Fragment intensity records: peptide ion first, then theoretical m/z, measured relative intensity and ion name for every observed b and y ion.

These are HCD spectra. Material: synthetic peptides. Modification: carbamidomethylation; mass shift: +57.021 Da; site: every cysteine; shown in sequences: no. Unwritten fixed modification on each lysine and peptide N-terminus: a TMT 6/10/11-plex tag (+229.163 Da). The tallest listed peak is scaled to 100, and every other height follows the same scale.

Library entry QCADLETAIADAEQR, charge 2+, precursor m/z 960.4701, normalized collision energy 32
(1745.821,4%) [b(14)]
(1617.763,11%) [b(13)]
(1562.712,24%) [y(14)]
(1488.720,7%) [b(12)]
(1417.683,43%) [b(11)]
(1331.644,12%) [y(12)]
(1302.656,10%) [b(10)]
(1231.619,23%) [b(9)]
(1216.617,45%) [y(11)]
(1118.535,26%) [b(8)]
(1103.533,14%) [y(10)]
(1047.498,16%) [b(7)]
(974.490,24%) [y(9)]
(946.450,28%) [b(6)]
(873.442,12%) [y(8)]
(817.408,18%) [b(5)]
(802.405,7%) [y(7)]
(704.323,69%) [b(4)]
(689.321,13%) [y(6)]
(618.284,9%) [y(5)]
(589.297,6%) [b(3)]
(518.259,13%) [b(2)]
(503.257,100%) [y(4)]
(358.229,37%) [b(1)]
(303.178,50%) [y(2)]
(175.119,36%) [y(1)]

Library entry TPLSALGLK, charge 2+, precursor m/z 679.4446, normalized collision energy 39
(1027.671,32%) [y(8)]
(982.613,3%) [b(8)]
(930.619,3%) [y(7)]
(869.529,6%) [b(7)]
(817.534,12%) [y(6)]
(812.508,5%) [b(6)]
(730.502,9%) [y(5)]
(699.424,9%) [b(5)]
(659.465,15%) [y(4)]
(628.387,8%) [b(4)]
(546.381,34%) [y(3)]
(541.355,7%) [b(3)]
(514.339,4%) [y(8)++]
(489.360,10%) [y(2)]
(376.276,36%) [y(1)]
(331.218,100%) [b(1)]

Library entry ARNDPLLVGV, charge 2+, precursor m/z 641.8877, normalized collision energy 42
(1009.599,9%) [b(7)]
(896.515,18%) [b(6)]
(686.378,64%) [b(4)]
(571.351,5%) [b(3)]
(554.837,5%) [b(8)++]
(505.303,50%) [b(7)++]
(457.308,5%) [b(2)]
(448.761,100%) [b(6)++]
(392.219,50%) [b(5)++]
(301.207,5%) [b(1)]
(274.176,9%) [y(3)]
(175.108,27%) [y(2)]
(118.086,9%) [y(1)]

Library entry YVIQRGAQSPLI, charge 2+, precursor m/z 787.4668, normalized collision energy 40
(1232.695,10%) [b(9)]
(1181.700,15%) [y(11)]
(1145.663,8%) [b(8)]
(1082.632,16%) [y(10)]
(1017.604,9%) [b(7)]
(969.548,15%) [y(9)]
(889.546,3%) [b(5)]
(841.489,7%) [y(8)]
(733.445,31%) [b(4)]
(721.919,16%) [b(11)++]
(665.377,17%) [b(10)++]
(616.851,25%) [b(9)++]
(605.386,59%) [b(3)]
(573.335,35%) [b(8)++]
(509.306,10%) [b(7)++]
(492.302,78%) [b(2)]
(473.787,6%) [b(6)++]
(429.271,9%) [y(4)]
(393.234,100%) [b(1)]
(342.239,34%) [y(3)]
(245.186,21%) [y(2)]
(132.102,3%) [y(1)]